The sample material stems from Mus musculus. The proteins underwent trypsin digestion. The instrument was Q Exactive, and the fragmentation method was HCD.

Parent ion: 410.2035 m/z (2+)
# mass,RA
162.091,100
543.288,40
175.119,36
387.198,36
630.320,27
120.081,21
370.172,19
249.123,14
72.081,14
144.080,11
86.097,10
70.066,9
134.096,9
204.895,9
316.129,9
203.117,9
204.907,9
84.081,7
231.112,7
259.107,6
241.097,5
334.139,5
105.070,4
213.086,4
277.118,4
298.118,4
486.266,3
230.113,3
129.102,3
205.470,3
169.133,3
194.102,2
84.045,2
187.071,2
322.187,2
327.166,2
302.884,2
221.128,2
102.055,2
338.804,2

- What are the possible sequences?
  [+42.0106]-FSGVPDR (good)

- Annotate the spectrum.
  a1 at 162.091 | y5 at 543.288 | y1 at 175.119 | y3 at 387.198 | y6 at 630.320 | immonium F at 120.081 | y3-NH3 at 370.172 | a2 at 249.123 | immonium V at 72.081 | immonium P at 70.066 | b3-H2O at 316.129 | b2-H2O at 259.107 | b3 at 334.139 | internal PD at 213.086 | b2 at 277.118 | y4 at 486.266

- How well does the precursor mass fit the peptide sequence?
  Theoretical m/z = 410.2034, thus error = +0.2 ppm.

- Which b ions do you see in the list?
  b2 and b3.

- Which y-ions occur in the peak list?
  y1, y3, y4, y5 and y6.